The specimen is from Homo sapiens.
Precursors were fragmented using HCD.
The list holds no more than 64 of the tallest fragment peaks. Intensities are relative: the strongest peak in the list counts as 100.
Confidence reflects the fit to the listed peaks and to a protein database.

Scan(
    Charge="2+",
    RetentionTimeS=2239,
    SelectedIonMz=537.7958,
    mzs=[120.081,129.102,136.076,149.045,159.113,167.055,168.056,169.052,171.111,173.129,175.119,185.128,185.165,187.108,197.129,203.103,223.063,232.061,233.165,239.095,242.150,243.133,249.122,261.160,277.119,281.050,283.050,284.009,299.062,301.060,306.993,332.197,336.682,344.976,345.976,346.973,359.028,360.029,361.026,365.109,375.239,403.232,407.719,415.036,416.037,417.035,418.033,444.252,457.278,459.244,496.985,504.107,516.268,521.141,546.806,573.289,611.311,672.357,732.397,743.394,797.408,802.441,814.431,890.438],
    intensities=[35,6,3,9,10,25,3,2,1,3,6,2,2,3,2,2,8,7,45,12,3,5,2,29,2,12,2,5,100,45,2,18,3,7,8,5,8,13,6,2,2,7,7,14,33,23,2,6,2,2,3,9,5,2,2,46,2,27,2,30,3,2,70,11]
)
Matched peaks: 175.119 is y1, 459.244 is y3, 516.268 is y4, 573.289 is y5, 672.357 is y6, 336.682 is y6²⁺, 743.394 is y7, 814.431 is y8, 407.719 is y8²⁺, 261.160 is b2, 332.197 is b3, 403.232 is b4, 797.408 is y8-NH3, 233.165 is a2, 375.239 is a4, 171.111 is int(AV), 185.128 is int(LA), 242.150 is int(AAV), 120.081 is immonium F
Best match: FLAAVGGHFR
How sure: secure
Alternatives: n/a
Modifications: none
Formula: C51H75N15O11
Error: -0.0 ppm
Protein: Tyrosine--tRNA ligase, mitochondrial (YARS2, Q9Y2Z4)
Location: 185-194
Neutral mass: 1073.577 Da
Order not shown by the fragments: F1-L2, H8-F9